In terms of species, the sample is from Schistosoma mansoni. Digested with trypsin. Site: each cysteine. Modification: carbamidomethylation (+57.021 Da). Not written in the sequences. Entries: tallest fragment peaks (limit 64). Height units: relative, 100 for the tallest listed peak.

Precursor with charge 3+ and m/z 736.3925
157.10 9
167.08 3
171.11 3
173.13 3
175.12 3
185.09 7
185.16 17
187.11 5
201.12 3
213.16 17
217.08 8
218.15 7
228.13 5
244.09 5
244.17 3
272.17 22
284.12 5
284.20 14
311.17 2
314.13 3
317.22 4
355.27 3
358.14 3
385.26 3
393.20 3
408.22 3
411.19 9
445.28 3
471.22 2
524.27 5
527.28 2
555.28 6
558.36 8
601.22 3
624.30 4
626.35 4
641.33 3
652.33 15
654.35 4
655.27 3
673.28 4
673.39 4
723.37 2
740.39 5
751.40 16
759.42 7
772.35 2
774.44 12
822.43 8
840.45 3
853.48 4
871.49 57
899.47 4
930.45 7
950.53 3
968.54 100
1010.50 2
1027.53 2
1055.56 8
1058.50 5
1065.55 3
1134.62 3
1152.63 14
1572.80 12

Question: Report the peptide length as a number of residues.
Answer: 22 residues.

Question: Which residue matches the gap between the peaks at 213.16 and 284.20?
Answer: The residue matching the gap of 71.04 is alanine (A), residue mass 71.04.

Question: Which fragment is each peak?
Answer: y2 +AK = 218.15 | y3 +V = 317.22 | y4 +Q = 445.28 | y5 +L = 558.36 | y6 +D = 673.39 | y7 +T = 774.44 | y8 +P = 871.49 | y9 +P = 968.54 | y10 +S = 1055.56 | y11 +P = 1152.63 | b2 +VI = 213.16 | b3 +A = 284.20 | b6 +VNE = 626.35 | b8 +GG = 740.39 | b9 +L = 853.48 | y2-NH3 = 201.12 | y9-H2O = 950.53 | y11-H2O = 1134.62 | b8-NH3 = 723.37 | a2 = 185.16 | int. PS-CO = 157.10 | int. PS-H2O = 167.08 | int. AV = 171.11 | int. PS = 185.09 | int. TD = 217.08 | int. QV = 228.13 | int. NE = 244.09 | int. PTD = 314.13 | int. NEGG = 358.14 | int. PPTD = 411.19 | int. PPTDL = 524.27 | int. PTDLQ = 555.28 | int. PPTDLQ = 652.33 | int. PTDLQV = 654.35

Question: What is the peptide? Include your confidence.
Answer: VIAVNEGGLSDPSPPTDLQVAK, 99%

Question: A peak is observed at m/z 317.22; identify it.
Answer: What appears at m/z 317.22 is y3, namely the last 3 residues (VAK), charge 1+.